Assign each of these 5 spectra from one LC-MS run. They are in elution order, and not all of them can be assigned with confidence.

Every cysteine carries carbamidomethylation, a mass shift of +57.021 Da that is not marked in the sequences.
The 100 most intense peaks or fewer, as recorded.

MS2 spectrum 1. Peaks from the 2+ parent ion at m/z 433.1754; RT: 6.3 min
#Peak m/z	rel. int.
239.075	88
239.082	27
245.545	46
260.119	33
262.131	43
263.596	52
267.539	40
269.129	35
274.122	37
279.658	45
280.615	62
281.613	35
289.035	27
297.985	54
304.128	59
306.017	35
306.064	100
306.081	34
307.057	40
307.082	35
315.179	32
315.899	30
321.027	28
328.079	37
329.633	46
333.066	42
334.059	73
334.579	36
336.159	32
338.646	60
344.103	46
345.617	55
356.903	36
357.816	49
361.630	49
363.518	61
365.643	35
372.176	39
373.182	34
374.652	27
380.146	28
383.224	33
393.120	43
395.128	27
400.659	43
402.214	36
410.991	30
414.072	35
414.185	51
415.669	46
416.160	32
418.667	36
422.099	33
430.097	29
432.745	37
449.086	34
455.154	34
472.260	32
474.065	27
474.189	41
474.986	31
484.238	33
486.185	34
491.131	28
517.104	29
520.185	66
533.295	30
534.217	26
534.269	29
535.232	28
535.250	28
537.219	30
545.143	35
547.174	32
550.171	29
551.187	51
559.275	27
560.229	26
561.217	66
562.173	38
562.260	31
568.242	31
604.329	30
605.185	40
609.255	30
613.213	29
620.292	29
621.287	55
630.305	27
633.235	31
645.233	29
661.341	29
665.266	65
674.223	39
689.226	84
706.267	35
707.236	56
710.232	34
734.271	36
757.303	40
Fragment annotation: nothing assigned
Possible peptides: unidentified

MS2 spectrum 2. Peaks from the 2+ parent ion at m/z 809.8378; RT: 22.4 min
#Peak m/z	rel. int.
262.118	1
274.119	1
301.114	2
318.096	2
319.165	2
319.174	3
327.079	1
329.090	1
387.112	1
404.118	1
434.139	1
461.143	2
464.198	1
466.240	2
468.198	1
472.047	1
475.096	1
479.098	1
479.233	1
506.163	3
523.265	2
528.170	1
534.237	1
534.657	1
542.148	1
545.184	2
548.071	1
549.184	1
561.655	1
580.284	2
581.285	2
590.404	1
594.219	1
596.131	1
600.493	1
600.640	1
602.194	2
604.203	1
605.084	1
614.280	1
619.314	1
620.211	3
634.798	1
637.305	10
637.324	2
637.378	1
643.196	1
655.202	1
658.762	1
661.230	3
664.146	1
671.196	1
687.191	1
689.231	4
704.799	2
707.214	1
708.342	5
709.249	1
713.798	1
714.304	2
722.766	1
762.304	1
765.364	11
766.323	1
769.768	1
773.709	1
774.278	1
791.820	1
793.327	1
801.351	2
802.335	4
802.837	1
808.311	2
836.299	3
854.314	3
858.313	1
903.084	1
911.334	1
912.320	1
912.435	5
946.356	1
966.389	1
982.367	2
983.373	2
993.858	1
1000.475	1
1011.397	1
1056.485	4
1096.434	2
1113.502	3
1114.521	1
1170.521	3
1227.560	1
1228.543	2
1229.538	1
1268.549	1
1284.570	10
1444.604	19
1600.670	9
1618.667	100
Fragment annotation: nothing assigned
Possible peptides: no peptide assigned

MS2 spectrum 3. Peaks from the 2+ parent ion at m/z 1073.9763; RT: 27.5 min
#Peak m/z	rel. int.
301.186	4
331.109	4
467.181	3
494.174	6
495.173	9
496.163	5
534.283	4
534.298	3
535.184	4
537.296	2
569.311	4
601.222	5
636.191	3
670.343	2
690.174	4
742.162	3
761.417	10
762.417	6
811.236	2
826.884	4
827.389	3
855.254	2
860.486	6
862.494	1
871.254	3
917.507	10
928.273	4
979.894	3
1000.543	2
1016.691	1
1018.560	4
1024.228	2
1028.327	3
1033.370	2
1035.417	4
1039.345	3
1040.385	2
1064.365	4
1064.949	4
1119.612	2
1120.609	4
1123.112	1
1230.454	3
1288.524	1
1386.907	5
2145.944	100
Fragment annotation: nothing assigned
Possible peptides: not identified

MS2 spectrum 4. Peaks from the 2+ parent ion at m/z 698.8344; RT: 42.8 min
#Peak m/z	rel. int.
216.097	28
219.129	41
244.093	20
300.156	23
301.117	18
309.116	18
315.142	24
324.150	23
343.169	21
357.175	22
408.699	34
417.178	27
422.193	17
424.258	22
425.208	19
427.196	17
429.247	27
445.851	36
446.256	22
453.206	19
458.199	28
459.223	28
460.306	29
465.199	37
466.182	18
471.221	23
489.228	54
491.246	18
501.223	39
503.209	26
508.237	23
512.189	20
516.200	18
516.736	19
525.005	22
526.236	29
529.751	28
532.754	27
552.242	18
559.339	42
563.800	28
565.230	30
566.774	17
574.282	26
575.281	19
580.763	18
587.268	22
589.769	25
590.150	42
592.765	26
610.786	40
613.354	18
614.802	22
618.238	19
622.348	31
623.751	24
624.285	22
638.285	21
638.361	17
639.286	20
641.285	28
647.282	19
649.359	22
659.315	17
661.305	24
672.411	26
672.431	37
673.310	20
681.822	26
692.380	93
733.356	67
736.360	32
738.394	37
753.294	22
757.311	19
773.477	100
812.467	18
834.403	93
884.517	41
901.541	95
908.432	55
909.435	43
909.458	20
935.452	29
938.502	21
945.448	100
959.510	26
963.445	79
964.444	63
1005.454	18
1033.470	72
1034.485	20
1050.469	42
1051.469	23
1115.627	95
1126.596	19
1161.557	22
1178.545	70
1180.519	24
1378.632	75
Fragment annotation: nothing assigned
Possible peptides: unassigned

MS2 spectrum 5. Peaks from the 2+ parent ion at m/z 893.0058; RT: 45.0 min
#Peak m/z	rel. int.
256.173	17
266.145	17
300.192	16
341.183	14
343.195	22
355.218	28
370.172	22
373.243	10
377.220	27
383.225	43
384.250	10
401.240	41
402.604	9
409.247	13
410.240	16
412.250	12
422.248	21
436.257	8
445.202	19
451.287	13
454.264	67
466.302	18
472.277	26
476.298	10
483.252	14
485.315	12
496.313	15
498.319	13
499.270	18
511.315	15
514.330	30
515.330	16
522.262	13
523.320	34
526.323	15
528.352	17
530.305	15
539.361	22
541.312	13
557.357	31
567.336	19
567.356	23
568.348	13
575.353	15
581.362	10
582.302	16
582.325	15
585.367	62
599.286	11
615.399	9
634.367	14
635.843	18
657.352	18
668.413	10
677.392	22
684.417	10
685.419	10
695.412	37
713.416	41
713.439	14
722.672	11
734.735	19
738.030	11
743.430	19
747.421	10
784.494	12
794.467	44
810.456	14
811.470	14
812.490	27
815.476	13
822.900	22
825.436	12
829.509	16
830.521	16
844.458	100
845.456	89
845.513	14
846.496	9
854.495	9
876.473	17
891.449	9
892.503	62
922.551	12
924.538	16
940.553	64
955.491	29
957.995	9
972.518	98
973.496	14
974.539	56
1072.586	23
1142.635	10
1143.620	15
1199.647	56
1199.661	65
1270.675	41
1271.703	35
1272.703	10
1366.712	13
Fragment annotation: nothing assigned
Possible peptides: not identified
A peptide near this m/z would explain some peaks: LTSVLAGAVQPGDVVMVK (2+, m/z 892.50): y3 377.220, b4 401.240, b8 713.416, b9 812.490, y8 844.458, b10 940.553, y9 972.518, y12 1199.647, y13 1270.675

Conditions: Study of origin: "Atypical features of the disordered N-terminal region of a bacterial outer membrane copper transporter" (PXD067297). Taxonomy: Caulobacter vibrioides NA1000. The peptides come from proteins digested with trypsin. The peptides were measured on timsTOF Pro.